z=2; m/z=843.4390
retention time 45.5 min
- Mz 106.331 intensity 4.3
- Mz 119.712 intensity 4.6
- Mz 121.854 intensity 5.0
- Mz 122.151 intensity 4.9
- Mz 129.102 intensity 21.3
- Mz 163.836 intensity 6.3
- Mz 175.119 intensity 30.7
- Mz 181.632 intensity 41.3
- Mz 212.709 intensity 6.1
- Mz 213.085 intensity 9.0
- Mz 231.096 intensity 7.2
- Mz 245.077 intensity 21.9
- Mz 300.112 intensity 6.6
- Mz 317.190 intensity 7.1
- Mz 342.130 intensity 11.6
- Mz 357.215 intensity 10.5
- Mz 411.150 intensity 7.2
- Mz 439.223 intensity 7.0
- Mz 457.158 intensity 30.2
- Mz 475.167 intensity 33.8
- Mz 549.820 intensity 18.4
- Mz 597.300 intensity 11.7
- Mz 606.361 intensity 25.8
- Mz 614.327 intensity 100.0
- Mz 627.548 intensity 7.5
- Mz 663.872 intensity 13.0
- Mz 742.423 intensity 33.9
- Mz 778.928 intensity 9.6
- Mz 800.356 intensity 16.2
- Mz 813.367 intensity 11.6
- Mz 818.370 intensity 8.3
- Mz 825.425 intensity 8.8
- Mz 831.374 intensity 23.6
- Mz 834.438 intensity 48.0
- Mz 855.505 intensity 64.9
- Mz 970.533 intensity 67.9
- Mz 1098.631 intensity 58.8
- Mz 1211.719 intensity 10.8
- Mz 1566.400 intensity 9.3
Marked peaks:
y5 614.327
y8 970.533
y7 855.505
y9 1098.631
prec-18^2+ 834.438
y6 742.423
b4 475.167
y1 175.119
b4-18 457.158
y10^2+ 606.361
b7 831.374
int ED 245.077
y9^2+ 549.820
y11^2+ 663.872
y5-17 597.300
b3-18 342.130
b7-18 813.367
y10 1211.719
int DIK 357.215
y13^2+ 778.928
b2-18 213.085
b2 231.096
Possible identities:
1. ETEDIKDLKPLNDR, probability 99%
Modifications: none
Formula: C71H120N20O27
Calculated mass: 1684.8632 Da
Precursor mass error: +0.2 ppm
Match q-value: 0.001
Protein: 20 kDa chaperonin, chloroplastic (CPN20, O65282)
Protein positions: 153-166
Taxon: Arabidopsis thaliana
Neutral mass: 1684.863 Da
Specificity: one end was not made by the enzyme
Order not fixed by the main ion series: P10-D13

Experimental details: Source species: Arabidopsis thaliana. The peptides result from digestion with trypsin. Measured on Orbitrap Fusion (HCD).